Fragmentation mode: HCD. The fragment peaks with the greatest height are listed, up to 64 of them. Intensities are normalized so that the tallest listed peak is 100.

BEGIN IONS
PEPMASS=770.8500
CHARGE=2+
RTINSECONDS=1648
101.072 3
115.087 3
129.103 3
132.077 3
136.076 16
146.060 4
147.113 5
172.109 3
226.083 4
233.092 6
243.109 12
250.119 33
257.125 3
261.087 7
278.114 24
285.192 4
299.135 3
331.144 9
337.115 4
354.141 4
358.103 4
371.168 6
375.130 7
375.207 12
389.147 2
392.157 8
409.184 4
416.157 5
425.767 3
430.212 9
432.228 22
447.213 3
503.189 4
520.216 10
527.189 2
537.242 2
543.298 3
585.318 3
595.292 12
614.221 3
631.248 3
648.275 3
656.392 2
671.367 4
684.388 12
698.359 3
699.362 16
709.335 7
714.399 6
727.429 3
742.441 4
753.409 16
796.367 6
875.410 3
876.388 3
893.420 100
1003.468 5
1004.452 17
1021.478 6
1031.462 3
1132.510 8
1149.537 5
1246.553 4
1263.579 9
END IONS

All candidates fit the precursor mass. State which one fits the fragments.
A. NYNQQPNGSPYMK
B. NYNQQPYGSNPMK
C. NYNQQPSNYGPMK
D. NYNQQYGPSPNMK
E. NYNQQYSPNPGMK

It's C: NYNQQPSNYGPMK. b and y ions that find a matching peak: 11 for A, 12 for B, 15 for C, 10 for D and 11 for E.

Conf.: secure
Ions assigned: Q immonium = 101.072, y1-H2O = 129.103, Y immonium = 136.076, y1 = 147.113, internal-NQ = 243.109, a2 = 250.119, internal-QQ = 257.125, b2-NH3 = 261.087, b2 = 278.114, internal-PSN = 299.135, internal-NQQ = 371.168, b3-NH3 = 375.130, y3 = 375.207, b3 = 392.157, y4 = 432.228, y8^2 = 447.213, b4-NH3 = 503.189, b4 = 520.216, y5 = 595.292, b5-NH3 = 631.248, b5 = 648.275, y6 = 709.335, y7 = 796.367, y8-H2O = 875.410, y8-NH3 = 876.388, y8 = 893.420, y9-H2O = 1003.468, y9-NH3 = 1004.452, y9 = 1021.478, y10-NH3 = 1132.510, y10 = 1149.537, y11-NH3 = 1246.553, y11 = 1263.579